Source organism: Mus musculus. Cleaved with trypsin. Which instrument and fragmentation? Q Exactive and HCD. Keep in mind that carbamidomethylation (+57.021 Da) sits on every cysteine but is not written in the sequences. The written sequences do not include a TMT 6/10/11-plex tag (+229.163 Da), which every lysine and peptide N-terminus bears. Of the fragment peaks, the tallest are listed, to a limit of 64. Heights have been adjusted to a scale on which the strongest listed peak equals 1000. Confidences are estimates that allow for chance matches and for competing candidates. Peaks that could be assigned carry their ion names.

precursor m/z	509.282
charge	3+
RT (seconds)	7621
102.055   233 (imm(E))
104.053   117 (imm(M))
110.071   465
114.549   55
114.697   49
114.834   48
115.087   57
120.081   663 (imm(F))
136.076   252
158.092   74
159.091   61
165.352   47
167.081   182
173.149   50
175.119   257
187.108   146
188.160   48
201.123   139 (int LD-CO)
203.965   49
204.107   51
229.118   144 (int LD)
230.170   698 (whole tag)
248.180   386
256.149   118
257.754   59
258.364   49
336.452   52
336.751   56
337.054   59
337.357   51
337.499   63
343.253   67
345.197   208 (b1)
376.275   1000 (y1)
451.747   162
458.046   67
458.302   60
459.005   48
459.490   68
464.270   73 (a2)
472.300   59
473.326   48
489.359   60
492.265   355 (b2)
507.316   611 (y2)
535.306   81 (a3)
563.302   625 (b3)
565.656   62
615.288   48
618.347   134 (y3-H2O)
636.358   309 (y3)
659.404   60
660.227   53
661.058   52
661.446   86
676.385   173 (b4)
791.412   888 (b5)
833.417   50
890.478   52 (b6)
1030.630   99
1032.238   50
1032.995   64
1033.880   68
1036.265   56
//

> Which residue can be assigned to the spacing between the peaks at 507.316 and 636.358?
The gap amounts to 129.042; the matching residue is glutamate (E) at residue mass 129.043.

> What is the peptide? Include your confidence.
DFALDVEMK (99%)

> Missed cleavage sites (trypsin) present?
None.